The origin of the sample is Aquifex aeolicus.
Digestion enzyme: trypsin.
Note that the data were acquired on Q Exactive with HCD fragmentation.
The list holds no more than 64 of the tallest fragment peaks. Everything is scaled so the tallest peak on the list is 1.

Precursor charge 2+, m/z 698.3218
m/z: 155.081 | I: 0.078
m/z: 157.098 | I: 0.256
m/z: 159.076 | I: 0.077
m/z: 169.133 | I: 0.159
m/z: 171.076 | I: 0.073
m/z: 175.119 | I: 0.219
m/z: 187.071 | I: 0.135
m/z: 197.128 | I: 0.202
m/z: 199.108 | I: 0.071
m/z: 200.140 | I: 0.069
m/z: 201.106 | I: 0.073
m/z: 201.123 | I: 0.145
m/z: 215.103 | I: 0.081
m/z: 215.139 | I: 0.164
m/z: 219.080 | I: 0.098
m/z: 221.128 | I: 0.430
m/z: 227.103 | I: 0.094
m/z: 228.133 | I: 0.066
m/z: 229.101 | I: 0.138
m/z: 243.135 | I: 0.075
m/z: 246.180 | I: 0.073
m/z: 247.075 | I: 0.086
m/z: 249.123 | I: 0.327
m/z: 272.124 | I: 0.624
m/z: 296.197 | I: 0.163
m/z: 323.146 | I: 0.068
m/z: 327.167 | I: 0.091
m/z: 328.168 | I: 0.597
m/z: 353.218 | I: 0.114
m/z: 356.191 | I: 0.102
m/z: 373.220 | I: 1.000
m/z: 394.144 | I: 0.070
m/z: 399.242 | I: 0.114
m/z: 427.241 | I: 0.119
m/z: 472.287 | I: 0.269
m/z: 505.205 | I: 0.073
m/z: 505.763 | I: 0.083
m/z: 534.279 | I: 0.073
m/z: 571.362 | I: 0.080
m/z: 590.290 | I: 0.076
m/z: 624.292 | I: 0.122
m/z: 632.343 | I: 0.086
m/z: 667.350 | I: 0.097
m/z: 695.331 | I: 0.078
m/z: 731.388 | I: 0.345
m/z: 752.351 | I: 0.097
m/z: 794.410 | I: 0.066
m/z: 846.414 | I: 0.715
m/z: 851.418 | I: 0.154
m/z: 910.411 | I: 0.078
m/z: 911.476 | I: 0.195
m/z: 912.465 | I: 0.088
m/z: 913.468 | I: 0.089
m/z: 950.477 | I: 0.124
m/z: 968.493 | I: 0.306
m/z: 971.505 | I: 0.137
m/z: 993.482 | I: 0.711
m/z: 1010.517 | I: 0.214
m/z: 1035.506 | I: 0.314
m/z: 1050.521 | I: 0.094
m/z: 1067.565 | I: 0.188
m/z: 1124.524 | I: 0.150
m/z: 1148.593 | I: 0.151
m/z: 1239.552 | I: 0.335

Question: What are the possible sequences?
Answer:
#1 GVDMFDC(+57.02)VVPTR (prob. 99%)

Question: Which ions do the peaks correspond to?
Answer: [(157.098, "b2"), (169.133, "int. VP-CO"), (175.119, "y1"), (197.128, "int. VP"), (199.108, "int. PT"), (215.103, "int. VD"), (219.080, "int. DM-CO"), (247.075, "int. DM"), (272.124, "b3"), (296.197, "int. VVP"), (356.191, "y3-NH3"), (373.220, "y3"), (394.144, "int. DMF"), (472.287, "y4"), (571.362, "y5"), (731.388, "y6"), (846.414, "y7"), (993.482, "y8"), (1124.524, "y9"), (1239.552, "y10")]

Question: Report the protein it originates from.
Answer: Queuine tRNA-ribosyltransferase (tgt, O67331), residues 268 to 279.

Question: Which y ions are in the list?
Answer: y1, y3, y4, y5, y6, y7, y8, y9 and y10.

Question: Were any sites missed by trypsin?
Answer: Count: 0.